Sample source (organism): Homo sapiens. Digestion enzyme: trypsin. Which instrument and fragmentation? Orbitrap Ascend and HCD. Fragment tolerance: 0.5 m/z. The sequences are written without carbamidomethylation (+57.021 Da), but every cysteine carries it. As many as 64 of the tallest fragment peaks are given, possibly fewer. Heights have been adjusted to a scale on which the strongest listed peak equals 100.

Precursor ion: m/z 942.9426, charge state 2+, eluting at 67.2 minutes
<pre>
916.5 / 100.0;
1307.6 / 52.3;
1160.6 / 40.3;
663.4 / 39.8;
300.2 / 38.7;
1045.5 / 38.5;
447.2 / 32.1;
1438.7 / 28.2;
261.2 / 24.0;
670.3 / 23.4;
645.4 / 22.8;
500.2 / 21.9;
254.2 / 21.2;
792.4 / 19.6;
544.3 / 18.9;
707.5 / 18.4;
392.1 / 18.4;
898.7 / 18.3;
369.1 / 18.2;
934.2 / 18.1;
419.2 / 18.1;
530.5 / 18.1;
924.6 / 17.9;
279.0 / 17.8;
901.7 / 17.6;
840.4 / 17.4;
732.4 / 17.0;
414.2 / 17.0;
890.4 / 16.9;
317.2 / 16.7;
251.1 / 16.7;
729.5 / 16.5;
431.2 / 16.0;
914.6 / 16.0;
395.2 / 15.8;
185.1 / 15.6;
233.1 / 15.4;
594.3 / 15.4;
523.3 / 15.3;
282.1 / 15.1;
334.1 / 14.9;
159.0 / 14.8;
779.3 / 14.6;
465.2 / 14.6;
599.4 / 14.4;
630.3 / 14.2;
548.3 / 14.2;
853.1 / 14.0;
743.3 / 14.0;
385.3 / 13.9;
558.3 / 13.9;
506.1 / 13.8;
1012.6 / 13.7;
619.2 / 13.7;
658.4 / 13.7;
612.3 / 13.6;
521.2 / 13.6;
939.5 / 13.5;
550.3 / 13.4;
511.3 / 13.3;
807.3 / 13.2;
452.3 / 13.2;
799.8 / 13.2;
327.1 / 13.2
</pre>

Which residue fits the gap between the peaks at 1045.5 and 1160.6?
Peak-to-peak difference 115.1; matches aspartate (D), residue mass 115.0.

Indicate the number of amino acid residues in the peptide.
Length: 16 residues.

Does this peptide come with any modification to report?
Yes: a heavy SILAC label on K16.

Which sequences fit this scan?
ADIFMFDEPSSYLDVK(+8.01)
Conf.: 0.99

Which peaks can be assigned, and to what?
a2	159.0
y2	254.2
b3-H2O	282.1
b3	300.2
y3	369.1
a4	419.2
b4	447.2
y9++	523.3
a5	550.3
y5	645.4
y6	732.4
b7	840.4
y8	916.5
prec-H2O++	934.2
y9	1045.5
y10	1160.6
y11	1307.6
y12	1438.7